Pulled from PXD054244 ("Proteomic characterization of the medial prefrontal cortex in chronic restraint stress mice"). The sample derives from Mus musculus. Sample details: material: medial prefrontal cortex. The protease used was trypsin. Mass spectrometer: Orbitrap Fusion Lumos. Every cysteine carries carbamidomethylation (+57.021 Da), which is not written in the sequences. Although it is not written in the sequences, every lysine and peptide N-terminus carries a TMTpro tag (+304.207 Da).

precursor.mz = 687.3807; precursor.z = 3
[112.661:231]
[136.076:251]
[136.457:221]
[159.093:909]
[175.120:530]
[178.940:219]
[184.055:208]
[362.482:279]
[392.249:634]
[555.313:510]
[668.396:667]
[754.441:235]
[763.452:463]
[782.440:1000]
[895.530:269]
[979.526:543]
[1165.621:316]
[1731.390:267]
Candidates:
  SYLNIWSELQAYIR [very high, 99%]
PTMs: only the fixed ones | Molecular formula: C90[13C]7H147N21[15N]2O26 | Calculated mass: 2059.1063 Da | Mass error: +6.8 ppm | Protein match: Adenylyl cyclase-associated protein 2 (Cap2, Q9CYT6) | Protein positions: 187-200 | Taxon: Mus musculus | Neutral mass: 2059.120 Da | Order taken from the database: S7-E8, L9-I13
Annotated peaks: 175.120 y1 +R, 763.452 y6, 979.526 y8 +SE, 1165.621 y9 +W, 392.249 b1 +S, 555.313 b2 +Y, 668.396 b3 +L, 782.440 b4 +N, 895.530 b5 +I, 754.441 a4, 136.076 imm. Y, 159.093 imm. W